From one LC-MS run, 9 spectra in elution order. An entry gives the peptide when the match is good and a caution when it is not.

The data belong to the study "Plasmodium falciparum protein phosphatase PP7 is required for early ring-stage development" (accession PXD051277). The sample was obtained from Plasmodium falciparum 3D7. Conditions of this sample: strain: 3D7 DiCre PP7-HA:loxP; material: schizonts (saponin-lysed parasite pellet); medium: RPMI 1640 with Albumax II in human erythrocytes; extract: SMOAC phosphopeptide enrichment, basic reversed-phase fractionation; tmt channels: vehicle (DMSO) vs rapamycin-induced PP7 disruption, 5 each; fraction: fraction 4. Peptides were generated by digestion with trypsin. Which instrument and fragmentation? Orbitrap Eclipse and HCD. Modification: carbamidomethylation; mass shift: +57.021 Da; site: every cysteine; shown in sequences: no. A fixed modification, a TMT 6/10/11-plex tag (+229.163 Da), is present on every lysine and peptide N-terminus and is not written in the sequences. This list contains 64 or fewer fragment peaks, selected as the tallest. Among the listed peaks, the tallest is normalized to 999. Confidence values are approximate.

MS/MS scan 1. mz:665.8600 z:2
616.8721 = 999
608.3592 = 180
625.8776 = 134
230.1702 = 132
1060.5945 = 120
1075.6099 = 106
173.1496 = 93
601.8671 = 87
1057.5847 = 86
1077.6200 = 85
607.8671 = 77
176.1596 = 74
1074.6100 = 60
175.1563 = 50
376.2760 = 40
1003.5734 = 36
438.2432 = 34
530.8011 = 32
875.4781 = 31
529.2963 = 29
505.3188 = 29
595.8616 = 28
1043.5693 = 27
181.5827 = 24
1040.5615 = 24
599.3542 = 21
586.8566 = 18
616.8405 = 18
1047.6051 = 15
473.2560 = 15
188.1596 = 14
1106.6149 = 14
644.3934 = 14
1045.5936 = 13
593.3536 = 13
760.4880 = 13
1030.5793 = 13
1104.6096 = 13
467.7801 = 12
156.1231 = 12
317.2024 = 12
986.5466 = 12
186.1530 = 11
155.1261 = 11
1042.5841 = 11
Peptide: SS(ph)SVREK
Estimated confidence: 0.50
Also possible: SSS(ph)VREK, probability 0.35; S(ph)SSVREK, probability 0.15
The fragments leave the site open.
Protein match: Nuclear polyadenylated RNA-binding protein NAB2, putative (PF3D7_0623100, C6KT67)
Annotated peaks, assuming the first: cleaved tag (230.1702), b1 (317.2024), y1 (376.2760), b3-H3PO4 (473.2560), y2 (505.3188), p-H3PO4^2 (616.8721), y3-NH3 (644.3934), y4 (760.4880)

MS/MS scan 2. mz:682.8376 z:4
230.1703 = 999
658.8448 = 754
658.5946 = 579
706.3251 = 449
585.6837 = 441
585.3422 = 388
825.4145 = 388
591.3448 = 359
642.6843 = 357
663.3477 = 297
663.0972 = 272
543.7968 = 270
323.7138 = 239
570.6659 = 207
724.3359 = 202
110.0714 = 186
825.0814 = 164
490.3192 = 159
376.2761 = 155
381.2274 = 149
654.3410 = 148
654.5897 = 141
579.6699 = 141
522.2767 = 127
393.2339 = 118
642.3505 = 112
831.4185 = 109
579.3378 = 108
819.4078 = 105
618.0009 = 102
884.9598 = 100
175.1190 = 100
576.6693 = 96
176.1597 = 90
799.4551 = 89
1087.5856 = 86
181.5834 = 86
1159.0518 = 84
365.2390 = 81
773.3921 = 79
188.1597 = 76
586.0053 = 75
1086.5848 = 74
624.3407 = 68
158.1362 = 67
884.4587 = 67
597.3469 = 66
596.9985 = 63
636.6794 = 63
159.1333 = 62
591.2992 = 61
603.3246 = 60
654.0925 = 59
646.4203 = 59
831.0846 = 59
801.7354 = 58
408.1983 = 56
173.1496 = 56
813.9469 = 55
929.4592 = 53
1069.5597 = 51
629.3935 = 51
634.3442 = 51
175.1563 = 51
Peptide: YESDHNT(ph)KEPNNDRNK
Estimated confidence: 0.70
Also possible: YES(ph)DHNTKEPNNDRNK, probability 0.30
The fragments leave the site open.
Protein match: peptidylprolyl isomerase (PF3D7_0812500, Q8IAW1)
Annotated peaks, assuming the first: Imm-H (110.0714), cleaved tag (230.1703), y3^2 (323.7138), a1 (365.2390), y1 (376.2761), y4^2 (381.2274), b1 (393.2339), y2 (490.3192), b2 (522.2767), y7^2 (543.7968), b3-H2O (591.2992), y3-NH3 (629.3935), y3 (646.4203), b4-H2O (706.3251), b4 (724.3359), y7-NH3 (1069.5597), y7 (1086.5848), y7 isotope (1087.5856)

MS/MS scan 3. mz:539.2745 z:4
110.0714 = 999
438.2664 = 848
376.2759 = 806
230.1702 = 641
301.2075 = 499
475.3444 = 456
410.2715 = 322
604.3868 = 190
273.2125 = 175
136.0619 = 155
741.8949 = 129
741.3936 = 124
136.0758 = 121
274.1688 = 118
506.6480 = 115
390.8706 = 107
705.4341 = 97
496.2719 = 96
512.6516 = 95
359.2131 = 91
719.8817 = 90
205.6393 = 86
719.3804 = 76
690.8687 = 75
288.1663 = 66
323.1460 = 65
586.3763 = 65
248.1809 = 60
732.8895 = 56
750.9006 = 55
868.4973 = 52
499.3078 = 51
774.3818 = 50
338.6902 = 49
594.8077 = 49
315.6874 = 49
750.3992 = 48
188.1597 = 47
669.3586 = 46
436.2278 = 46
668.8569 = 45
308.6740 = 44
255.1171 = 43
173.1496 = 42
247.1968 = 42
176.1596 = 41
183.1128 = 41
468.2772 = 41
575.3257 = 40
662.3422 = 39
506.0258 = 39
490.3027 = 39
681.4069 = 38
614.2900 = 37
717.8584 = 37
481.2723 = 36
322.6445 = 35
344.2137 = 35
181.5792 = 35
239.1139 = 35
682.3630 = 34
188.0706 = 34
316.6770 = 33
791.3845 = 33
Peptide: AHHTGERTS(ph)YTEVK
Estimated confidence: 0.65
Also possible: AHHTGERT(ph)SYTEVK, probability 0.30
The fragments leave the site open.
Protein match: Uncharacterized protein (PF3D7_1353100, Q8IDG9)
Annotated peaks, assuming the first: Imm-H (110.0714), Imm-Y (136.0758), cleaved tag (230.1702), HT internal (239.1139), a1 (273.2125), b3^2 (288.1663), b1 (301.2075), b4^2 (338.6902), y4-H2O^2 (344.2137), y1 (376.2759), a2 (410.2715), b2 (438.2664), y2 (475.3444), b3 (575.3257), y3-H2O (586.3763), b9-H3PO4^2 (594.8077), y3 (604.3868), y10-H3PO4^2 (690.8687), y4 (705.4341), y11-H3PO4^2 (741.3936), y11-H3PO4^2 isotope (741.8949), b12-H3PO4^2 (791.3845), y5 (868.4973)

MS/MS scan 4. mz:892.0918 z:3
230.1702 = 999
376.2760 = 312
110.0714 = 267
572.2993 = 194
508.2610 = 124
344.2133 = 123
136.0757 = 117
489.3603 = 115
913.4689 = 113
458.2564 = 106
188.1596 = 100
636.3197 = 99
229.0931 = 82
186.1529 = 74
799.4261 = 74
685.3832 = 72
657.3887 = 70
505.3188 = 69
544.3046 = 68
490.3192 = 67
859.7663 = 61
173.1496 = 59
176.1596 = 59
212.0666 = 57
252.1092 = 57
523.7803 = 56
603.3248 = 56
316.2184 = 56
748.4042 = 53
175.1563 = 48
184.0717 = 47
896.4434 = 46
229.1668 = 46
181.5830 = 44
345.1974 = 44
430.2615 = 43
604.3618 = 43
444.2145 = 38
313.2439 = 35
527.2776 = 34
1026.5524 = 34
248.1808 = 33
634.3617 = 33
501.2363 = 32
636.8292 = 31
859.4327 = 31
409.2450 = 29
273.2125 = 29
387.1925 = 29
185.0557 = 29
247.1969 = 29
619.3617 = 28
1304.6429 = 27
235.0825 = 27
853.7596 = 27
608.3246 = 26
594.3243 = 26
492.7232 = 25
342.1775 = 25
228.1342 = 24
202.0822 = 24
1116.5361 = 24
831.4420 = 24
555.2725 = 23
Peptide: NNNINNIYDRGNNT(ph)NEEK
Estimated confidence: 0.99
Elemental formula: C101[13C]8H175N32[15N]2O42P
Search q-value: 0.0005
Protein match: Sentrin-specific protease 2, putative (PF3D7_0801700, C0H4Y4)
Annotated peaks: Imm-Y (136.0757), cleaved tag (230.1702), a1 (316.2184), NNI internal (342.1775), b1 (344.2133), y1 (376.2760), a2 (430.2615), b2 (458.2564), y2 (505.3188), a3 (544.3046), b3-NH3 (555.2725), b3 (572.2993), y3 (634.3617), y9-H3PO4^2 (636.8292), a4 (657.3887), b4 (685.3832), y4 (748.4042), b5 (799.4261), y5-H3PO4 (831.4420), p-H3PO4^3 (859.4327), p-H3PO4^3 isotope (859.7663), b6-NH3 (896.4434), b6 (913.4689), b7 (1026.5524), b9 (1304.6429)

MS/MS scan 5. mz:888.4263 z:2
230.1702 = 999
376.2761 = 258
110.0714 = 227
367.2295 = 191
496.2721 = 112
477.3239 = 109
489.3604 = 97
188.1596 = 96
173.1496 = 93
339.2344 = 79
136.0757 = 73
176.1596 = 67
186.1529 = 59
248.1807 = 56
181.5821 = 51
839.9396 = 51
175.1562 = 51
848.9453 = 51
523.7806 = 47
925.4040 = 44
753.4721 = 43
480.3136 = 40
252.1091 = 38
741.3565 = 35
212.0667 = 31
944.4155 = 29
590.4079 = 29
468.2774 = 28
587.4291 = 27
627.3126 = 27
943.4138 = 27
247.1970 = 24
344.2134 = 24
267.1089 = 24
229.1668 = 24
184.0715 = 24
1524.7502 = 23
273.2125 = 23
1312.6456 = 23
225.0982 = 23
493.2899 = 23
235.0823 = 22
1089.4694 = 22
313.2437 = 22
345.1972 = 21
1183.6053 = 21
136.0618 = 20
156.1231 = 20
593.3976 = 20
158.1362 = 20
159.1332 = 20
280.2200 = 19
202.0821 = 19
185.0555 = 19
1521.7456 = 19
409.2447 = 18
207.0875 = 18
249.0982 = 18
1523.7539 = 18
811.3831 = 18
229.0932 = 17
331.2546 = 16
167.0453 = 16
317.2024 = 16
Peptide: HEMNS(ph)DYITK
Estimated confidence: 0.80
Also possible: HEMNSDY(ph)ITK, probability 0.20
The fragments leave the site open.
Protein match: Uncharacterized protein (PF3D7_1014900, Q8IJP6)
Annotated peaks, assuming the first: Imm-H (110.0714), Imm-Y (136.0757), cleaved tag (230.1702), a1 (339.2344), b1 (367.2295), y1 (376.2761), a2 (468.2774), y2 (477.3239), b2 (496.2721), y3 (590.4079), b3 (627.3126), b4 (741.3565), y4 (753.4721), b6-H3PO4 (925.4040)

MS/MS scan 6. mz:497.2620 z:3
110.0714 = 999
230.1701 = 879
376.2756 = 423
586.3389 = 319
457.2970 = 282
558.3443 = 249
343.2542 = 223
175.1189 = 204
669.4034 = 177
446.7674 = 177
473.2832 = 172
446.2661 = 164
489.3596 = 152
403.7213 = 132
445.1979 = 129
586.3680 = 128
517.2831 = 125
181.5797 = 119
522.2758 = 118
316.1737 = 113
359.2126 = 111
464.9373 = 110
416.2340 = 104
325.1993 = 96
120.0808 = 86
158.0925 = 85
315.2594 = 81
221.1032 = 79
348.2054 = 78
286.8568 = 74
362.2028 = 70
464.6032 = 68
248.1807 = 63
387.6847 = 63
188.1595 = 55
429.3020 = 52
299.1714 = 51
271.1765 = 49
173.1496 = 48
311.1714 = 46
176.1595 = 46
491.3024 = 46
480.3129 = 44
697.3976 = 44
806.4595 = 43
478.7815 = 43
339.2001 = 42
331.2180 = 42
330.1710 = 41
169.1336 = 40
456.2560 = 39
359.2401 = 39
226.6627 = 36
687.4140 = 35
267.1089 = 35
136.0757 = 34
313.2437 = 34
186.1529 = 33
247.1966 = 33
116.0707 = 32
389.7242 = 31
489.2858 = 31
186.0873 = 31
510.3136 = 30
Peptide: LNEHT(ph)INALR
Estimated confidence: 0.99
Elemental formula: C58[13C]4H106N18[15N]O21P
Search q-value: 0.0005
Protein match: Cytoadherence linked asexual protein 9 (PF3D7_0935800, Q8I2G2)
Annotated peaks: Imm-H (110.0714), y1-NH3 (158.0925), y1 (175.1189), NA internal (186.0873), cleaved tag (230.1701), EH internal (267.1089), y2-NH3 (271.1765), INA internal (299.1714), a1 (315.2594), b1 (343.2542), y3 (359.2401), b4^2 (362.2028), b5-H3PO4^2 (403.7213), a2 (429.3020), y4-NH3 (456.2560), b2 (457.2970), p-H3PO4^3 (464.6032), p-H3PO4^3 isotope (464.9373), y4 (473.2832), b7-H3PO4^2 (517.2831), a3 (558.3443), b3 (586.3389), y5 (586.3680), y6-H3PO4 (669.4034), y7-H3PO4 (806.4595)

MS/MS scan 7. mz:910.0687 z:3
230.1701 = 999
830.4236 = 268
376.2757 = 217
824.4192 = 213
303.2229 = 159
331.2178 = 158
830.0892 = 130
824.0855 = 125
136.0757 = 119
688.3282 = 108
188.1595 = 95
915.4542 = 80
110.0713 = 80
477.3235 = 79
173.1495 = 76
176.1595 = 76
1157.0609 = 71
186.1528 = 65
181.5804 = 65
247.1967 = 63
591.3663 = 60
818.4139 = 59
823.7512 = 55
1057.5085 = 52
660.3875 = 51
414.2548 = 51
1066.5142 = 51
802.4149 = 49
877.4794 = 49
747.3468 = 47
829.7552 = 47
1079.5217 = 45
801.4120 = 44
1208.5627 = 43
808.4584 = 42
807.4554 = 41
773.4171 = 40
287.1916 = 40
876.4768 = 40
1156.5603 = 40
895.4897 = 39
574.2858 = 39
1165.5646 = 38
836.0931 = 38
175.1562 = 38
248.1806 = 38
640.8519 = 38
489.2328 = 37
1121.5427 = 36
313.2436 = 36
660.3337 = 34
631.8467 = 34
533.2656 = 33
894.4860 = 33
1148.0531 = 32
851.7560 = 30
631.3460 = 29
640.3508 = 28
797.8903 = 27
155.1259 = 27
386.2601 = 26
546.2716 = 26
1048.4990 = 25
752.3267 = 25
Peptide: TM(ox)CNINY(ph)EGATRSFS(ph)NTK
Estimated confidence: 0.85
Also possible: TM(ox)CNINYEGAT(ph)RSFS(ph)NTK, probability 0.05
The fragments leave the site open.
Elemental formula: C102[13C]8H178N28[15N]2O42P2S2
Protein match: AP-1 complex subunit gamma, putative (PF3D7_1455500, Q8IKS3)
Annotated peaks, assuming the first: Imm-Y (136.0757), cleaved tag (230.1701), a1 (303.2229), b1 (331.2178), y1 (376.2757), b2-CH4SO (414.2548), y2 (477.3235), b3-CH4SO (574.2858), y3 (591.3663), y10-H3PO4^2 (640.3508), y10-H3PO4^2 isotope (640.8519), y4-H3PO4 (660.3875), b4-CH4SO (688.3282), b4 (752.3267), b5-CH4SO (801.4120), y5-H3PO4 (807.4554), y5-H3PO4 isotope (808.4584), y6-H3PO4 (894.4860), b6-CH4SO (915.4542)

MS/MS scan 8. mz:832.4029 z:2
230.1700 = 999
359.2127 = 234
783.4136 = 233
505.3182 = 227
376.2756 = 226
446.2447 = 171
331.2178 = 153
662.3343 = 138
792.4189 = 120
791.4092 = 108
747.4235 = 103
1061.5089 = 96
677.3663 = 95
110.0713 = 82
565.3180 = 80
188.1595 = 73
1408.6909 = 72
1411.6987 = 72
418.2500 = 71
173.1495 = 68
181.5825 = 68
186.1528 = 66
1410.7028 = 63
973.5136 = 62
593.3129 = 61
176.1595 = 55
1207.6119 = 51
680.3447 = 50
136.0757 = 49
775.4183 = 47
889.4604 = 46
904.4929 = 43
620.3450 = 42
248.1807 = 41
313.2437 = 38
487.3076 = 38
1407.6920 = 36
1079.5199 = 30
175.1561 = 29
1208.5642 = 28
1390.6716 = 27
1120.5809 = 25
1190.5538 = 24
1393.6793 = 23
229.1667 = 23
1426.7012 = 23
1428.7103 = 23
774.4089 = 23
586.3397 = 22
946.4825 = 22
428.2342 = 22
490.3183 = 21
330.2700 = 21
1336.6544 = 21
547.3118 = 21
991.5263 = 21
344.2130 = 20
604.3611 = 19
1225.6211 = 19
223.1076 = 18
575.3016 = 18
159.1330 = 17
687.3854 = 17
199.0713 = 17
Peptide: ESFS(ph)INGDEK
Estimated confidence: 0.99
Elemental formula: C63[13C]8H113N14[15N]2O27P
Protein match: Rhomboid-like protease (PF3D7_0506900, Q8I433)
Annotated peaks: cleaved tag (230.1700), a1 (331.2178), b1 (359.2127), y1 (376.2756), a2 (418.2500), b2-H2O (428.2342), b2 (446.2447), y2-H2O (487.3076), y2 (505.3182), a3 (565.3180), b3-H2O (575.3016), b3 (593.3129), y3 (620.3450), b4-H3PO4 (662.3343), y4 (677.3663), b5-H3PO4 (775.4183), p-H3PO4^2 (783.4136), y5 (791.4092), b6-H3PO4 (889.4604), y6 (904.4929), b7-H3PO4 (946.4825), y7-H3PO4 (973.5136), b8-H3PO4 (1061.5089), y8-H3PO4 (1120.5809), b9-H3PO4 (1190.5538), y9-H3PO4 (1207.6119)

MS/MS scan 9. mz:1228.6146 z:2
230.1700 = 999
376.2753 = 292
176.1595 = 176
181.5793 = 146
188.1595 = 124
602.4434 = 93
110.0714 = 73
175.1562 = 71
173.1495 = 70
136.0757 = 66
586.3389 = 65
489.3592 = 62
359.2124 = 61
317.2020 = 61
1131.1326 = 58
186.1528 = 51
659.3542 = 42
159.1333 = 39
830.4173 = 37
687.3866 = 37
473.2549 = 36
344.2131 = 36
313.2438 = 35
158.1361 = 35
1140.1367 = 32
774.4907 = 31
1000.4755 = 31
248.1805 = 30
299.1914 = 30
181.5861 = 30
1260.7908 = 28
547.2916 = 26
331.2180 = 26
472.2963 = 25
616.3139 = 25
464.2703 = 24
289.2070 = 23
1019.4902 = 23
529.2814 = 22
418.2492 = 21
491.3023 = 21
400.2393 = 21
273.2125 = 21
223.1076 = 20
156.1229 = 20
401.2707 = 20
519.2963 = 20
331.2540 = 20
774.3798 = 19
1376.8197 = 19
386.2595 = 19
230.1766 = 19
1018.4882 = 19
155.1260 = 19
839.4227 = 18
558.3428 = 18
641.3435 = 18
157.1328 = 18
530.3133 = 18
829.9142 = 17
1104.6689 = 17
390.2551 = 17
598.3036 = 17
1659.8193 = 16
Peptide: STES(ph)S(ph)TVDEKGDIIK
Estimated confidence: 0.55
Also possible: STES(ph)ST(ph)VDEKGDIIK, probability 0.30; STESS(ph)T(ph)VDEKGDIIK, probability 0.10
The fragments leave the site open.
Protein match: Phosphatidate cytidylyltransferase (PF3D7_1409900, Q8ILZ6)
Annotated peaks, assuming the first: cleaved tag (230.1700), a1 (289.2070), b1 (317.2020), y1 (376.2753), a2 (390.2551), b2-H2O (400.2393), b2 (418.2492), y2 (489.3592), a3 (519.2963), b3-H2O (529.2814), KGD internal (530.3133), b3 (547.2916), y3 (602.4434), b4-H3PO4 (616.3139), DEKG internal (659.3542), y5 (774.4907), y7 (1260.7908)